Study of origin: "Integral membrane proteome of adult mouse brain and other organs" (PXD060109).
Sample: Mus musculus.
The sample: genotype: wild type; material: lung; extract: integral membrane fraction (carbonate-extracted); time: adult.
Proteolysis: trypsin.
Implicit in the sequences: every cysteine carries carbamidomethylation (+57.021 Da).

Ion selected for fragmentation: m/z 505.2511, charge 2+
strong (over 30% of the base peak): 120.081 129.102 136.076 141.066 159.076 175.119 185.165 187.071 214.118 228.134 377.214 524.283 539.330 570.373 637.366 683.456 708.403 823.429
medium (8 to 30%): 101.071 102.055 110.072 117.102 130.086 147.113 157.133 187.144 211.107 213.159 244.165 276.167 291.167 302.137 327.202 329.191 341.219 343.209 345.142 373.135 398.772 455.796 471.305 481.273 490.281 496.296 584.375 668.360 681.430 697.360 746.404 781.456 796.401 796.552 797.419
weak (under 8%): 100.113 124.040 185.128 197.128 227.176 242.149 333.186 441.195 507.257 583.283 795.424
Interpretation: GEDALFTTR
P(correct): 0.99
Next best: none
Mods: none
Chemical formula: C43H68N12O16
Calculated monoisotopic mass: 1008.4876 Da
Mass error: +0.0 ppm
Explained intensity: 40%
Cleavages seen: 7 of 8
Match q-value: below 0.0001
From protein: Translocation protein SEC62 (Sec62, Q8BU14)
Position in protein: 67-75
Species: Mus musculus
Residues whose order the peaks leave open: G1-E2
Fragment ions:
ion	m/z
y1+	175.119
y2+	276.167
y3+	377.214
y4+	524.283
y5+	637.366
y6+	708.403
y7+	823.429
b2+	187.071
b4+	373.135
y4-NH3+	507.257
a2+	159.076
a4+	345.142
Imm-E	102.055
Imm-F	120.081